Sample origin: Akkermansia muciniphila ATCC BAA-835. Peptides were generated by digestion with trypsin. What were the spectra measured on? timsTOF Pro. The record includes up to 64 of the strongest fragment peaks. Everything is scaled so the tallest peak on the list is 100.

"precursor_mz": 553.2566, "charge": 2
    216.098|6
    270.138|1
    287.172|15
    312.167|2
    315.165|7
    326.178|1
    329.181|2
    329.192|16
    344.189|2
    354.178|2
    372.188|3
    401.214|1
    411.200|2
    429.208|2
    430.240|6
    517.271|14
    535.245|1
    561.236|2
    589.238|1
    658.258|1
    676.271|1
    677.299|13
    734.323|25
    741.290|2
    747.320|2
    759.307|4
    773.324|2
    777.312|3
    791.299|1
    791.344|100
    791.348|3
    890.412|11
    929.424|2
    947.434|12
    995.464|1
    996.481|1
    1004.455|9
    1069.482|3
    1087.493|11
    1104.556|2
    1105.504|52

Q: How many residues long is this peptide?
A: A total of 12 residues.

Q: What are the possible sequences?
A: TGGVGGC[Carbamidomethyl]STPGR
ID confidence: 0.99

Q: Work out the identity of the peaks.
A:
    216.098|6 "b3"
    270.138|1 "none"
    287.172|15 "a4"
    312.167|2 "y3-NH3"
    315.165|7 "b4"
    326.178|1 "none"
    329.181|2 "none"
    329.192|16 "y3"
    344.189|2 "a5"
    354.178|2 "b5-H2O"
    372.188|3 "b5"
    401.214|1 "a6"
    411.200|2 "b6-H2O"
    429.208|2 "b6"
    430.240|6 "y4"
    517.271|14 "y5"
    535.245|1 "none"
    561.236|2 "none"
    589.238|1 "b7"
    658.258|1 "b8-H2O"
    676.271|1 "b8"
    677.299|13 "y6"
    734.323|25 "y7"
    741.290|2 "none"
    747.320|2 "none"
    759.307|4 "b9-H2O"
    773.324|2 "none"
    777.312|3 "b9"
    791.299|1 "none"
    791.344|100 "none"
    791.348|3 "y8"
    890.412|11 "y9"
    929.424|2 "y10-H2O"
    947.434|12 "y10"
    995.464|1 "none"
    996.481|1 "none"
    1004.455|9 "y11"
    1069.482|3 "none"
    1087.493|11 "none"
    1104.556|2 "none"
    1105.504|52 "precursor"

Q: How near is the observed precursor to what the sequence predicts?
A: +0.4 ppm, based on a calculated m/z of 553.2564.

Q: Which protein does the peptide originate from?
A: Large ribosomal subunit protein uL3 (rplC, B2UMU0), residues 145 to 156.

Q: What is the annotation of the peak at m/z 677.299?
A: m/z 677.299 = y6; the last 6 residues (CSTPGR), charge 1+.